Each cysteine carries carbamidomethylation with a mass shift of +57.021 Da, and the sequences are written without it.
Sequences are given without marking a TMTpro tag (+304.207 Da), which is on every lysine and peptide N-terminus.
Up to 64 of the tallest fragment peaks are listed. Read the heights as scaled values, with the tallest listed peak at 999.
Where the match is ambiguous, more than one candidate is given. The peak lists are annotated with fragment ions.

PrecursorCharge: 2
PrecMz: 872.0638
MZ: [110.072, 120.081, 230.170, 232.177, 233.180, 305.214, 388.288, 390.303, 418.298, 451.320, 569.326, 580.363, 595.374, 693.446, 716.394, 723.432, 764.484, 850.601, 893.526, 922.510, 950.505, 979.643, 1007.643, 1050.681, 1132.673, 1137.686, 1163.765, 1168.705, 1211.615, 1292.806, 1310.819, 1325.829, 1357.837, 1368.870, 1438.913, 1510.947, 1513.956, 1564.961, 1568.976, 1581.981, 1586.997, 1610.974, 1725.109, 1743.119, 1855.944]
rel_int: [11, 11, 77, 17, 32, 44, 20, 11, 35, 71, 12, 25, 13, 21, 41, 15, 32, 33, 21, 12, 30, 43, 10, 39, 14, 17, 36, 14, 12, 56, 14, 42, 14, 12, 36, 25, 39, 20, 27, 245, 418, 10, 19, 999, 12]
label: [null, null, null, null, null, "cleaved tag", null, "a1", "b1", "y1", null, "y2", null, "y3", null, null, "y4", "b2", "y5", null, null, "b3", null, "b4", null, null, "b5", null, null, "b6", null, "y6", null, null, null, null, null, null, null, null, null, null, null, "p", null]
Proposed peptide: LKEALEK (0.55); else LKEAIEK (0.30); else IKEAIEK (0.05); else IKEALEK (0.05)
Mass alone cannot separate the I and L versions.

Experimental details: Organism(s): Python bivittatus. Digest: trypsin. The instrument was Q Exactive HF-X. The peak lists were processed by MaxQuant, which moves fragments of known charge to their 1+ m/z.